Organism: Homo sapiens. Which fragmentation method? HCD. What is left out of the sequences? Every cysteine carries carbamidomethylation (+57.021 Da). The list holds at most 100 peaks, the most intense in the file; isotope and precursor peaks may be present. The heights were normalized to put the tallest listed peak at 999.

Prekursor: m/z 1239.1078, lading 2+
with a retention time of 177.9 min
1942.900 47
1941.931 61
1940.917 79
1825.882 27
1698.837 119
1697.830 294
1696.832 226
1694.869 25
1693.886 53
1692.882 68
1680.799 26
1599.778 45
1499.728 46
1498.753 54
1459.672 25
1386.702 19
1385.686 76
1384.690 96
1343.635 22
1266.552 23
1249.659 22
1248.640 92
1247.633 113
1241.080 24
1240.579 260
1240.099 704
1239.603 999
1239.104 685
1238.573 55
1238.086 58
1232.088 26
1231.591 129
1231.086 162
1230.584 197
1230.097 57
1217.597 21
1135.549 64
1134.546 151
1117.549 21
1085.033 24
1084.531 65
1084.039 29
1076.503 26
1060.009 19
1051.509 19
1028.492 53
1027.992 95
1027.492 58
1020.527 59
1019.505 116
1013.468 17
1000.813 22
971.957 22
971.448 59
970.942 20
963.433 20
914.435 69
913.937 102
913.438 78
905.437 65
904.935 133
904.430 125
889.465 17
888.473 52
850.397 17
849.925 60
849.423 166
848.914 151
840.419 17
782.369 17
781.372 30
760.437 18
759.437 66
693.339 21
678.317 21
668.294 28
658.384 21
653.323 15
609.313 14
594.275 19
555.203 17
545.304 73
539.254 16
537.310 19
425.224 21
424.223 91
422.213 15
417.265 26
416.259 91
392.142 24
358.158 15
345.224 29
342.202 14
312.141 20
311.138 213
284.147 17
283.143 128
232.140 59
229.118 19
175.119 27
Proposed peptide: FYILDEPTNHLDMETIEALGR
ID confidence: firm
PTMs: none | Chemical formula: C110H169N27O36S | Precursor error: +2.7 ppm | Bond coverage: 19 of 20 | Protein: ATP-binding cassette sub-family F member 3 (ABCF3, Q9NUQ8)
Peak identities: 175.119 = y1+ +R, 232.140 = y2+ +G, 345.224 = y3+ +L, 416.259 = y4+ +A, 545.304 = y5+ +E, 658.384 = y6+ +I, 759.437 = y7+ +T, 888.473 = y8+ +E, 1019.505 = y9+ +M, 1134.546 = y10+ +D, 1247.633 = y11+ +L, 1384.690 = y12+ +H, 1498.753 = y13+ +N, 1599.778 = y14+ +T, 1696.832 = y15+ +P, 848.914 = y15++, 1825.882 = y16+ +E, 913.438 = y16++, 1940.917 = y17+ +D, 970.942 = y17++, 1027.492 = y18++ +L, 1084.039 = y19++ +I, 311.138 = b2+ +FY, 424.223 = b3+ +I, 537.310 = b4+ +L, 781.372 = b6+ +DE, 1230.584 = b10+, 840.419 = y15-NH3++, 904.430 = y16-H2O++, 1076.503 = b9-NH3+, 283.143 = a2+, 1230.097 = p-H2O++, 1239.104 = p++, 229.118 = internal-LD, 342.202 = internal-ILD, 358.158 = internal-LDE, 678.317 = internal-PTNHLD, 284.147 = a2+ isotope, 312.141 = b2+ isotope, 417.265 = y4+ isotope, 425.224 = b3+ isotope, 760.437 = y7+ isotope, 782.369 = b6+ isotope, 849.423 = y15++ isotope, 849.925 = y15++ 2nd isotope, 904.935 = y16-H2O++ isotope, 905.437 = y16-H2O++ 2nd isotope, 913.937 = y16++ isotope, 914.435 = y16++ 2nd isotope, 1027.992 = y18++ isotope, 1028.492 = y18++ 2nd isotope, 1084.531 = y19++ isotope, 1085.033 = y19++ 2nd isotope, 1135.549 = y10+ isotope, 1231.591 = b10+ isotope, 1239.603 = p++ isotope, 1240.099 = p++ 2nd isotope, 1248.640 = y11+ isotope, 1385.686 = y12+ isotope, 1697.830 = y15+ isotope, 1698.837 = y15+ 2nd isotope, 1941.931 = y17+ isotope